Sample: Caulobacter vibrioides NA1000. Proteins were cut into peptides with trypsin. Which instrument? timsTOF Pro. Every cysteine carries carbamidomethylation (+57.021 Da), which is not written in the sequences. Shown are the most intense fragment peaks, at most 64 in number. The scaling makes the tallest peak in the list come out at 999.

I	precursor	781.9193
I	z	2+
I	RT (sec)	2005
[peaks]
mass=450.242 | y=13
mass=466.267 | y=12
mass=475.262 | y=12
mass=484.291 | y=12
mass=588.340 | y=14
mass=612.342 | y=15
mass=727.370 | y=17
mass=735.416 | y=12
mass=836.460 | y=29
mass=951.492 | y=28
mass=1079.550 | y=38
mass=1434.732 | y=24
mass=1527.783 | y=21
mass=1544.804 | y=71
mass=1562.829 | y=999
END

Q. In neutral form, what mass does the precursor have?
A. Computed: 1561.824 Da. Method: (m/z − 1.00728) × 2.

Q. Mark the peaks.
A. parent 1562.83, y(9) 1079.55, y(7) 836.46, y(8) 951.49, y(12) 1434.73, b(6) 727.37, b(5) 612.34, y(5) 588.34, b(4) 484.29, y(4) 475.26, y(6) 735.42

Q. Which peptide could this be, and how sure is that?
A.
* KQNLQDTFLNSVR, 0.99

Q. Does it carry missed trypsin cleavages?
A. 1; cleavage was missed after K1.

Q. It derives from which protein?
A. RNA-binding protein Hfq (hfq, B8GW92), residues 6 to 18.

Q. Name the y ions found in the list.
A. y4, y5, y6, y7, y8, y9 and y12.

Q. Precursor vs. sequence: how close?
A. Theoretical m/z 781.9179; mass error +1.8 ppm.